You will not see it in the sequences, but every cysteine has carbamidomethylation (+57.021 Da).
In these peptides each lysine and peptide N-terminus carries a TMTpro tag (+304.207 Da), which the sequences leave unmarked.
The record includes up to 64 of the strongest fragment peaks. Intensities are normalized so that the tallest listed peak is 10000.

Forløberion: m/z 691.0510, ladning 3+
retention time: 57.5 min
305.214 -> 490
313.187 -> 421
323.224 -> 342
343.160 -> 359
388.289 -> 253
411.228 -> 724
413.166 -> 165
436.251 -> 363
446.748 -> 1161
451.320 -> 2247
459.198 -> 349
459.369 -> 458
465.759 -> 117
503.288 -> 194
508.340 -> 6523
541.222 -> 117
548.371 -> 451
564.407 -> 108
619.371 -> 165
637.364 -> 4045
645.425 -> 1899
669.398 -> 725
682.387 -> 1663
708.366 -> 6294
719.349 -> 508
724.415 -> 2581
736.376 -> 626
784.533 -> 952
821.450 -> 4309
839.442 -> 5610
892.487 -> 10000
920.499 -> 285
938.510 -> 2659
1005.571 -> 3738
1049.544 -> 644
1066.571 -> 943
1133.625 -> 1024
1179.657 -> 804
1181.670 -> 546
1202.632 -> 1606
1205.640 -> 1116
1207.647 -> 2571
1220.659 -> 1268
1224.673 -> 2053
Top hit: MSNALAIQVDSEGK
Certainty: 99%
Modified residues: only the fixed ones | Molecular formula: C76[13C]14H153N19[15N]4O29S | Calculated mass: 2070.1276 Da | Precursor error: +1.7 ppm | Bonds covered: 10 of 13 | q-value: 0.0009 | From protein: SNW domain-containing protein 1 (SNW1, Q13573) | Protein positions: 82-95 | Protein's organism: Homo sapiens | Order not fixed by the main ion series: S2-A4, S11-E12
Assigned peaks:
305.214  intact tag
313.187  int. AIQ
343.160  int. QVD
436.251  b1
451.320  y1
508.340  y2
619.371  y3-H2O
682.387  y10++
708.366  b4
724.415  y4
821.450  b5
839.442  y5
892.487  b6
920.499  y6-H2O
938.510  y6
1005.571  b7
1049.544  y7-NH3
1066.571  y7
1133.625  b8
1179.657  y8

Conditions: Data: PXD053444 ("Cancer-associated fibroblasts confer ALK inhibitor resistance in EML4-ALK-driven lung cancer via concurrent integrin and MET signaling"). Organism: Homo sapiens. Conditions of this sample: run type: fraction series; extract: whole proteome (no phospho-enrichment); tmt channels: vehicle (DMSO) or ALK inhibitor (AL1), monoculture or coculture with fibroblasts, 4 replicates each; fraction: 16. For digestion, trypsin was used. What were the spectra measured on? Q Exactive.